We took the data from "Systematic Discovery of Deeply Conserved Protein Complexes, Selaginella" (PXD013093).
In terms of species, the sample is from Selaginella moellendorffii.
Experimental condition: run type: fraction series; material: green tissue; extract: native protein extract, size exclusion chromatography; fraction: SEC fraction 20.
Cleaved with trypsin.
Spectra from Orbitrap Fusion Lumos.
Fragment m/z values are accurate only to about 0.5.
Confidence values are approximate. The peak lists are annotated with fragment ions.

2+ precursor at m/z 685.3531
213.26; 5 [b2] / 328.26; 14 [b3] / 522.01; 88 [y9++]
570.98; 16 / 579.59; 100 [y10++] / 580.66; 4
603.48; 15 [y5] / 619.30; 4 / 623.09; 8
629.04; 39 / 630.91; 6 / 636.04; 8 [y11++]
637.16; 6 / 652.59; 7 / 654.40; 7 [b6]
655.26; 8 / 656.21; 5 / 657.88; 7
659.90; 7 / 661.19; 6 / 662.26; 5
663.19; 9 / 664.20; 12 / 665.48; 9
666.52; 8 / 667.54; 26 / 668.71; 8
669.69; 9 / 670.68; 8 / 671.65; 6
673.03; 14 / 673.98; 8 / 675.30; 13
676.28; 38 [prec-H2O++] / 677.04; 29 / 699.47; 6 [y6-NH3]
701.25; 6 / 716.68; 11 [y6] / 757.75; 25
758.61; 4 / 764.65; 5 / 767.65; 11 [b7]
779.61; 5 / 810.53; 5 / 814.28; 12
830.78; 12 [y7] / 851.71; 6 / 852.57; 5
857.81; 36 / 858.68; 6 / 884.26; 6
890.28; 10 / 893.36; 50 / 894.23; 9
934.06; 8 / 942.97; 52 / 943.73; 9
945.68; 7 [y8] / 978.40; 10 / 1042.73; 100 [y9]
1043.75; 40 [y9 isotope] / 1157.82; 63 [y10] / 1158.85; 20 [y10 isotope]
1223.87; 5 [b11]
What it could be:
- VLDPDNINENVK 0.99
Modified residues: none; Formula: C58H96N16O22; Matched intensity: 50%; Backbone bonds with an ion: 8 of 11; Measured neutral mass: 1368.692 Da